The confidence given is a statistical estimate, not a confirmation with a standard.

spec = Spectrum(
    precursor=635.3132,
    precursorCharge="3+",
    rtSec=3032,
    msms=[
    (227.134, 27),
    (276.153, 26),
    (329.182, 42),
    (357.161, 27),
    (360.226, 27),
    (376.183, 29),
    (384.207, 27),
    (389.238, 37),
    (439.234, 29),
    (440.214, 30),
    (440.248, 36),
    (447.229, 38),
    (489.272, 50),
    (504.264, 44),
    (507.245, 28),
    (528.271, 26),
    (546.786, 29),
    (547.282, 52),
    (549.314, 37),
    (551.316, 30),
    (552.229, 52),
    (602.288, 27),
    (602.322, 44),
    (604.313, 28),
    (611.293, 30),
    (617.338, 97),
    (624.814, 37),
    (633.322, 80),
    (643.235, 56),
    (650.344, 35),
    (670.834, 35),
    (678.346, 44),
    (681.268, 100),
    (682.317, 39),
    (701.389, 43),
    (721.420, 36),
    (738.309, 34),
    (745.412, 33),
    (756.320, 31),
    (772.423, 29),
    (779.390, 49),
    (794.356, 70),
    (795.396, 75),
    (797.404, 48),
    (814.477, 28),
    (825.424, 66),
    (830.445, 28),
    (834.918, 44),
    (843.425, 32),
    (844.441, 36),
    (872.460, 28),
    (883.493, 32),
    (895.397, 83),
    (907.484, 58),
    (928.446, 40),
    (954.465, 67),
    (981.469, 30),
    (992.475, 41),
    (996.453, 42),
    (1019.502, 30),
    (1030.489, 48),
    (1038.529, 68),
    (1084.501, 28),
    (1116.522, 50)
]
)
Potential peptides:
- LSVTHEQITTLEDMMR (confidence 90%)
Mods: none; Calculated monoisotopic mass: 1902.9179 Da; Error: -0.1 ppm; Intensity explained: 19%; From protein: Sister-chromatid cohesion protein 3 (SCC3, O82265); Measured neutral mass: 1902.918 Da; Order taken from the database: L1-Q7, D13-R16
Annotated peaks: 546.79 is b10-H2O²⁺, 547.28 is b10-NH3²⁺, 552.23 is y4, 681.27 is y5, 794.36 is y6, 795.40 is b7, 895.40 is y7, 996.45 is y8
Likely also present: NPDDGGSIVQSLQISTMFTHHQK (4+, m/z 635.81): 643.24 is b7, 756.32 is b8, 797.40 is y6, 928.45 is y7, 1116.52 is y9

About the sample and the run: Biological source: Arabidopsis thaliana. Sample conditions: extract: IgG bead affinity purification, in-gel tryptic digest. Cleavage enzyme: trypsin. Acquisition was done on maXis.